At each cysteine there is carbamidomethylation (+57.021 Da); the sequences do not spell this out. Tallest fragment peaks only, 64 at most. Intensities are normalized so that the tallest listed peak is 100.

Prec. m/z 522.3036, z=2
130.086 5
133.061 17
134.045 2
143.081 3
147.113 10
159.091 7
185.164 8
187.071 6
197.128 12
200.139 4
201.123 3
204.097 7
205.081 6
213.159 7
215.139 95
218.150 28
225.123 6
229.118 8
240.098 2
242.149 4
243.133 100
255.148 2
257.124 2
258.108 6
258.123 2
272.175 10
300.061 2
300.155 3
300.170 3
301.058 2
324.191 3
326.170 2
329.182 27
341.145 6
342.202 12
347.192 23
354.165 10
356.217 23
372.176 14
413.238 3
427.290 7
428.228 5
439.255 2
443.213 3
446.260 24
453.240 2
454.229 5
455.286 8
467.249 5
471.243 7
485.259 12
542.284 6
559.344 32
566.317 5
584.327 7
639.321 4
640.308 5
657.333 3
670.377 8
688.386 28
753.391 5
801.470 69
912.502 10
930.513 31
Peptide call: IELELVEAK
P(correct): 0.99
Also possible: none close
Calculated monoisotopic mass: 1042.5910 Da | Precursor error: +1.6 ppm | Intensity explained: 80% | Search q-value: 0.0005
Fragment matches: 130.086 (y1-NH3); 147.113 (y1); 185.164 (int(LV-CO)); 200.139 (y2-H2O); 201.123 (y2-NH3); 213.159 (int(LV)); 215.139 (a2); 218.150 (y2); 225.123 (b2-H2O); 229.118 (int(VE)); 243.133 (b2); 300.155 (int(VEA)); 324.191 (int(ELV-H2O)); 329.182 (y3-H2O); 342.202 (int(ELV)); 347.192 (y3); 354.165 (int(ELE-H2O)); 356.217 (b3); 372.176 (int(ELE)); 413.238 (int(LVEA)); 446.260 (y4); 455.286 (int(LELV)); 467.249 (b4-H2O); 471.243 (int(ELVE)); 485.259 (b4); 559.344 (y5); 670.377 (y6-H2O); 688.386 (y6); 801.470 (y7); 912.502 (y8-H2O); 930.513 (y8)

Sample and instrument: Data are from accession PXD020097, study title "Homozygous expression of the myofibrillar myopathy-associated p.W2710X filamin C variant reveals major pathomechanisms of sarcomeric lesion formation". The sample was prepared from Mus musculus. The sample: material: soleus muscle fiber sarcoplasm, laser-microdissected; extract: tryptic digest. The sample was digested using trypsin. Instrument: Q Exactive.